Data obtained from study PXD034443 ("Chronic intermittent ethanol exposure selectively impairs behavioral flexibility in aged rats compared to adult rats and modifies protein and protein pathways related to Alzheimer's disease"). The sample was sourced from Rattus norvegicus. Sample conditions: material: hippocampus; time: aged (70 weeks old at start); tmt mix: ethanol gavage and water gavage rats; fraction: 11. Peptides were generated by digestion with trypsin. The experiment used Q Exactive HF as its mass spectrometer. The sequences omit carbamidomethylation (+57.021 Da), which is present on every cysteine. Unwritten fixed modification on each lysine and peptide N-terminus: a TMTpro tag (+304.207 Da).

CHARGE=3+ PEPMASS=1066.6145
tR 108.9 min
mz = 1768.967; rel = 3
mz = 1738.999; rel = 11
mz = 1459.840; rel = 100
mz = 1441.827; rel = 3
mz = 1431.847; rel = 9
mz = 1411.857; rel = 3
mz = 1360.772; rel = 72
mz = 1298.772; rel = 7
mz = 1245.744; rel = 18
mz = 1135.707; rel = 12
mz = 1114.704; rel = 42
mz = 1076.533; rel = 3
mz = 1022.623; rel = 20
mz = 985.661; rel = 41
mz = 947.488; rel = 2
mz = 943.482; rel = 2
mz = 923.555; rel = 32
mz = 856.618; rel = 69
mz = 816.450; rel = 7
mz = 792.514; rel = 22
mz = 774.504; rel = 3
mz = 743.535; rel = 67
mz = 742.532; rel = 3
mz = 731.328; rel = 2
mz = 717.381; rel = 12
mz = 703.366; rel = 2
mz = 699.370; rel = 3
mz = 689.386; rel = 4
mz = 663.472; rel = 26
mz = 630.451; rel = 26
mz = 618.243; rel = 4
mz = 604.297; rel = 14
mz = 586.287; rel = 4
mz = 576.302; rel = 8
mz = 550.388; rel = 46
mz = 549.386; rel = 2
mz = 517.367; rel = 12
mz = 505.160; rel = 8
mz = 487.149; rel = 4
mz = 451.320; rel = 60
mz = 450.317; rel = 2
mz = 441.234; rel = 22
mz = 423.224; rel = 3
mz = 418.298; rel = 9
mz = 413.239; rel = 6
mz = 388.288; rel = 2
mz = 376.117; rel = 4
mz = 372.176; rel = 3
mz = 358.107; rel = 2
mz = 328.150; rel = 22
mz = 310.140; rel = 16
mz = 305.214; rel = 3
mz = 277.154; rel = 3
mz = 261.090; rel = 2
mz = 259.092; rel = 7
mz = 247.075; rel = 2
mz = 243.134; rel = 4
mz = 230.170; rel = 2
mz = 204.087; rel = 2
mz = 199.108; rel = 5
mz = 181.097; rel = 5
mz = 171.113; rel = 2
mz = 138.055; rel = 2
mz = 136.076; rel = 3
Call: IVLLIEEMDVPTELYLVMELVK
Conf.: 99%
Also possible: nothing close
Calculated monoisotopic mass: 3196.8240 Da
Mass error: -0.7 ppm
Backbone bonds with an ion: 19 of 21
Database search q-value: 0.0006
Observed mass: 3196.822 Da
Cleavage: one end was not made by the enzyme
Residues whose order the peaks leave open: P11-E13
Peak assignments:
451.320: y1
550.388: y2
663.472: y3
792.514: y4
923.555: y5
1022.623: y6
1135.707: y7
1298.772: y8
1411.857: y9
1738.999: y12
418.298: b1
517.367: b2
630.451: b3
743.535: b4
856.618: b5
985.661: b6
1114.704: b7
1245.744: b8
1360.772: b9
1459.840: b10
774.504: y4-H2O
1441.827: b10-H2O
1768.967: b13-H2O
1431.847: a10
171.113: int PT-CO
181.097: int PT-H2O
199.108: int PT
243.134: int IE
247.075: int MD
259.092: int EE
261.090: int EM
277.154: int LY
310.140: int PTE-H2O
328.150: int PTE
358.107: int EMD-H2O
372.176: int IEE
376.117: int EMD
441.234: int PTEL
505.160: int EEMD
604.297: int PTELY
717.381: int PTELYL
136.076: Imm-Y
305.214: whole tag